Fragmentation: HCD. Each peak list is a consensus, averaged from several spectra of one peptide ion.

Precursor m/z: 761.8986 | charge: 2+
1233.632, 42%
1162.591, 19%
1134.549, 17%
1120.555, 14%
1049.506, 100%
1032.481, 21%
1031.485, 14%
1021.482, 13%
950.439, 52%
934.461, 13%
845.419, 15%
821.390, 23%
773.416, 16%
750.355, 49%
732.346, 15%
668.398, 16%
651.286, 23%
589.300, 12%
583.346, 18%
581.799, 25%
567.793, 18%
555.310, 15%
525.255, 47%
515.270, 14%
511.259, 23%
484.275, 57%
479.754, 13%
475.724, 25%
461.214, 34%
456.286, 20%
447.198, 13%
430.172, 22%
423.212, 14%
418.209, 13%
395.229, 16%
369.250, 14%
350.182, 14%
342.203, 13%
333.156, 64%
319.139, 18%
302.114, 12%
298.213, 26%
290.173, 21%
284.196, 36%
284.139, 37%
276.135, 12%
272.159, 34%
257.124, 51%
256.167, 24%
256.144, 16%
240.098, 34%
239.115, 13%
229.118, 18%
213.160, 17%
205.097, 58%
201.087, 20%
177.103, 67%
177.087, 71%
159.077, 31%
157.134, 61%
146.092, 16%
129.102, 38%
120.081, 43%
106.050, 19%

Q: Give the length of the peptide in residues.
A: 14 residues in total.

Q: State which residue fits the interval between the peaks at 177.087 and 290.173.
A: Difference 113.086, in line with leucine or isoleucine (L/I) (residue mass 113.084).

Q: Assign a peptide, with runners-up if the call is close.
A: GFQQW(kyn)VAEVLALAS - near certain

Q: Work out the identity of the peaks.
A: 106.050 y1 +S; 177.087 y2 +A; 290.173 y3 +L; 205.097 b2 +GF; 333.156 b3 +Q; 461.214 b4 +Q; 651.286 b5 +W(kyn); 750.355 b6 +V; 821.390 b7 +A; 950.439 b8 +E; 1049.506 b9 +V; 1162.591 b10 +L; 1233.632 b11 +A; 159.077 y2-H2O; 272.159 y3-H2O; 456.286 y5-H2O; 732.346 b6-H2O; 1031.485 b9-H2O; 1032.481 b9-NH3; 177.103 a2; 201.087 int. AE; 213.160 int. VL; 229.118 int. EV; 256.167 int. ALA; 257.124 int. QQ; 276.135 int. FQ; 284.196 int. VLA; 298.213 int. LAL; 319.139 int. QW(kyn); 342.203 int. EVL; 369.250 int. LALA; 418.209 int. QW(kyn)V; 447.198 int. QQW(kyn); 120.081 immonium F